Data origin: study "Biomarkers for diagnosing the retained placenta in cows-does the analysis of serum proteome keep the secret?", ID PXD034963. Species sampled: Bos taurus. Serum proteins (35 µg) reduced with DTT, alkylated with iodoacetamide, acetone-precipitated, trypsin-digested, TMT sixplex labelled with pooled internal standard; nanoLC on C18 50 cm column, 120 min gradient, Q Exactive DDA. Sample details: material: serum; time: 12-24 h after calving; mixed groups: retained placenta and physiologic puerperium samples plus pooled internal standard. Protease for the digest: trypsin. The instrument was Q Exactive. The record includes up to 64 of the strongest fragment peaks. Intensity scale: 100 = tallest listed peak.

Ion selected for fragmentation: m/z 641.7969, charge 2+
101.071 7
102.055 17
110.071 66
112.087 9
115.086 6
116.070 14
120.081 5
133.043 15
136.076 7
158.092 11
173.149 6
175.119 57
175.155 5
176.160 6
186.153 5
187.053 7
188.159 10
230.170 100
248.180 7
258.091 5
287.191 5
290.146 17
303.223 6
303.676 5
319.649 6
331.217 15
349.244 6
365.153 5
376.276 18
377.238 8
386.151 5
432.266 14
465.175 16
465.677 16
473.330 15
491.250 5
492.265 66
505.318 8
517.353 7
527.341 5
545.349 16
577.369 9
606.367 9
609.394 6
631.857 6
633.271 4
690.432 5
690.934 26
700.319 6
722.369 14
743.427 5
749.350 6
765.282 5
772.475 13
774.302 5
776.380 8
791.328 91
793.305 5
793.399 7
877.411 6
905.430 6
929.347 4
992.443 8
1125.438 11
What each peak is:
ion	m/z
intact tag	230.170
y6	791.328
b2	492.265
y1	175.119
immonium C(cam)	133.043
y1-NH3	158.092
immonium R-NH3	112.087
b1	377.238
immonium Q	101.071
b4	749.350
b5	877.411
a1	349.244
int. PC(cam)Q	386.151
y6-NH3	774.302
immonium F	120.081
Rank 1: (tmt)-FDPC(cam)QC(cam)AR 0.98
Chemical formula: C50[13C]4H84N15[15N]O16S2
Precursor mass error: -0.4 ppm
Explained intensity: 44%
Backbone bonds with an ion: 5 of 7
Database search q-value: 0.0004
From protein: Complement component C6 (C6, Q29RU4)
Protein positions: 518-525
Species: Bos taurus
Neutral mass: 1281.579 Da